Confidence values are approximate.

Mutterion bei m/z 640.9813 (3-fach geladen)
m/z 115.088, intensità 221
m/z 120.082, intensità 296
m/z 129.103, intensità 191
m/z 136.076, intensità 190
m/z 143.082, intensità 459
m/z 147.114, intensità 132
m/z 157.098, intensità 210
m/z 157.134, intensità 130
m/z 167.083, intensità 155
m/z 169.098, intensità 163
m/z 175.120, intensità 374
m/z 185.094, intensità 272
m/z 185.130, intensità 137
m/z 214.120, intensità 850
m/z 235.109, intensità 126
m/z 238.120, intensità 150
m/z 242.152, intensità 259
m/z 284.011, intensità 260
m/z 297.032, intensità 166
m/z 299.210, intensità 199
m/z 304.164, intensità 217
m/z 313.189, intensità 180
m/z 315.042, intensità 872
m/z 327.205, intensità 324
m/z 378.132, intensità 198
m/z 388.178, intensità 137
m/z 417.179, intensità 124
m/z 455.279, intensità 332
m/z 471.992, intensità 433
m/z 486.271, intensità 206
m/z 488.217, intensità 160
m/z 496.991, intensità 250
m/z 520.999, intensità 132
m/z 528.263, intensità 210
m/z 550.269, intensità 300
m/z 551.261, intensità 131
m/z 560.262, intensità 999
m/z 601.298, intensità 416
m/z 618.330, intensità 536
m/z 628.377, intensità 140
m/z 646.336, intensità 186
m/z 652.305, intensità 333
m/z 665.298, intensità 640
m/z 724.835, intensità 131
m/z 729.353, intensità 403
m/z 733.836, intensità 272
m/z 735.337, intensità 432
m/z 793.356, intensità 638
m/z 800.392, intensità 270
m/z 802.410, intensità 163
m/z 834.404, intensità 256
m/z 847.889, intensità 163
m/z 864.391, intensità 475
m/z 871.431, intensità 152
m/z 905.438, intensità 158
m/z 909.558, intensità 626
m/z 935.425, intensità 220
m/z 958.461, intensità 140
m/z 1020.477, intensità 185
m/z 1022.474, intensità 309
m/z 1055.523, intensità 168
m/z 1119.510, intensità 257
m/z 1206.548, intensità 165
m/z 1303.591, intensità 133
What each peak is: 175.12 = y1, 304.16 = y2, 550.27 = y4, 665.30 = y5, 793.36 = y6, 864.39 = y7, 935.43 = y8, 1119.51 = y10, 560.26 = y10++, 1206.55 = y11, 652.31 = y12++, 733.84 = y13++, 143.08 = b2, 214.12 = b3, 327.21 = b4, 618.33 = b6, 802.41 = b8, 486.27 = y4-CH4SO, 729.35 = y6-CH4SO, 388.18 = y6-H2O++, 800.39 = y7-CH4SO, 871.43 = y8-CH4SO, 958.46 = y9-CH4SO, 1055.52 = y10-CH4SO, 528.26 = y10-CH4SO++, 551.26 = y10-H2O++, 724.84 = y13-H2O++, 601.30 = b6-NH3, 115.09 = a2, 299.21 = a4, 157.10 = int PS-CO, 157.13 = int AL-CO, 167.08 = int PS-H2O, 185.09 = int PS, 185.13 = int AL, 242.15 = int LQ, 313.19 = int ALQ, 136.08 = immonium Y
Best hit: AAALQYPSPSAAQDM[+15.9949]VER, probability 0.99
Modified residues: oxidation on M15; Calculated mass: 1919.9047 Da; Share of listed intensity explained: 64%; Protein's organism: Homo sapiens; Observed mass: 1919.922 Da

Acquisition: Sampled organism(s): Homo sapiens. The protein sample was treated with trypsin for digestion. Dissociation method: HCD.